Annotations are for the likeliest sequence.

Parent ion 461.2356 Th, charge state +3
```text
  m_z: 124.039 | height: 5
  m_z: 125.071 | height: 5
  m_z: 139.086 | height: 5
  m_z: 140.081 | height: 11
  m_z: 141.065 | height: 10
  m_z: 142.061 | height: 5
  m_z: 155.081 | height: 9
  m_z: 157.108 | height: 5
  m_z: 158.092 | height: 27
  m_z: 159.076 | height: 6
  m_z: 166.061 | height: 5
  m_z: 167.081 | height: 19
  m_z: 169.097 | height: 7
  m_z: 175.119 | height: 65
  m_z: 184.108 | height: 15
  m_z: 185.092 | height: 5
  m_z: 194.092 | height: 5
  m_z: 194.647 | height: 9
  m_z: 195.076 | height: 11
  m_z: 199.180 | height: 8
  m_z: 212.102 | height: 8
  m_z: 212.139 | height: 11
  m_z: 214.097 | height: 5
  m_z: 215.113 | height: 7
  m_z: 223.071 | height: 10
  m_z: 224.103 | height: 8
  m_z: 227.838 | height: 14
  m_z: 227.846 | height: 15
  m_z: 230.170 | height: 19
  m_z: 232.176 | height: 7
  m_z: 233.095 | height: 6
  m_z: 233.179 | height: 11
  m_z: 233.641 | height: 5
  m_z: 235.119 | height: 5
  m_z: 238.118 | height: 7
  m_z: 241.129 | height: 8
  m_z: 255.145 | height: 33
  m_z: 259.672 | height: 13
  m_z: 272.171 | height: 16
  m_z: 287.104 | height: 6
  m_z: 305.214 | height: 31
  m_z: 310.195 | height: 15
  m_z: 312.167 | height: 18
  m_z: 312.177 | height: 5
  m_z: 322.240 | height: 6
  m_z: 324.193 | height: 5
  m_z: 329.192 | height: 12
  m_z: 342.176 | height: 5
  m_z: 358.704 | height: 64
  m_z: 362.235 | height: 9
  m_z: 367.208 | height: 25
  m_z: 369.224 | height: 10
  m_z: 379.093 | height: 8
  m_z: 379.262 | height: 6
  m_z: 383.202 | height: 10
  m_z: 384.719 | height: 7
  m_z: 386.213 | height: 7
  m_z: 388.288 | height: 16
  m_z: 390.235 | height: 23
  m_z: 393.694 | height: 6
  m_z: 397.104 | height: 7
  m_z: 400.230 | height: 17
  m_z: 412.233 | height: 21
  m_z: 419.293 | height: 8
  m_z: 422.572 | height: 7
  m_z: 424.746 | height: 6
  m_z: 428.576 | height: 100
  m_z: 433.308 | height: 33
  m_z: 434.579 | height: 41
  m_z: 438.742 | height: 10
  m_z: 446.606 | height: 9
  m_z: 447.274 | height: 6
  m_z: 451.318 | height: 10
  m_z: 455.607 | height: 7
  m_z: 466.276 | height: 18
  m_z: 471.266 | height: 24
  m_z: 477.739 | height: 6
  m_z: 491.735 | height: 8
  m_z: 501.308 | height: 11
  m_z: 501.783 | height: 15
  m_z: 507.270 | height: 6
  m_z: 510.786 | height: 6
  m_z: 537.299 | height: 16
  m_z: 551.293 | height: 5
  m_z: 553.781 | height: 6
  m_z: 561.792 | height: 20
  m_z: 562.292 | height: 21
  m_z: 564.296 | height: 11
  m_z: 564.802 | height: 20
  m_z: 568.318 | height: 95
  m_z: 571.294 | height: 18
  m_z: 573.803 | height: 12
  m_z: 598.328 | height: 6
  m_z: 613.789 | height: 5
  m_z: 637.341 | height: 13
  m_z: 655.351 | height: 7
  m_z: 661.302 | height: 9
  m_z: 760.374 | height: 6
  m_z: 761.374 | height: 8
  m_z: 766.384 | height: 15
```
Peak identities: 428.576: p-H3PO4+++; 568.318: y6; 175.119: y1; 358.704: b4-H3PO4++; 255.145: y2-NH3; 305.214: tag ion; 158.092: y1-NH3; 471.266: y5; 312.167: y3-NH3; 400.230: y4; 272.171: y2; 766.384: y8-H3PO4; 637.341: y7-H3PO4; 259.672: b2++; 329.192: y3; 501.308: b2-NH3; 383.202: y4-NH3; 362.235: b1; 491.735: b6++; 324.193: b3++; 551.293: y6-NH3; 157.108: y1-H2O
Best match: [TMTpro]-GRES[Phospho]PAAGPR
Match probability: 0.99
Alternatives: n/a
Modifications: a TMTpro tag on the N-terminus and phosphorylation on S4 | Elemental formula: C48[13C]7H94N17[15N]2O20P | Theoretical neutral mass: 1380.6836 Da | Explained intensity: 42% | From protein: Bromodomain adjacent to zinc finger domain protein 2A (BAZ2A, Q9UIF9) | Location: 1767-1776 | Protein's organism: Homo sapiens | Measured neutral mass: 1380.685 Da

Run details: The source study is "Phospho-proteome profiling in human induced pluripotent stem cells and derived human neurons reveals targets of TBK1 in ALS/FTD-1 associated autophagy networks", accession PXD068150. The biological material was derived from Homo sapiens. Recorded for this sample: method: TMTpro 18-plex, Orbitrap HCD MS2. The peptides result from digestion with trypsin. The peptide ions were fragmented by HCD.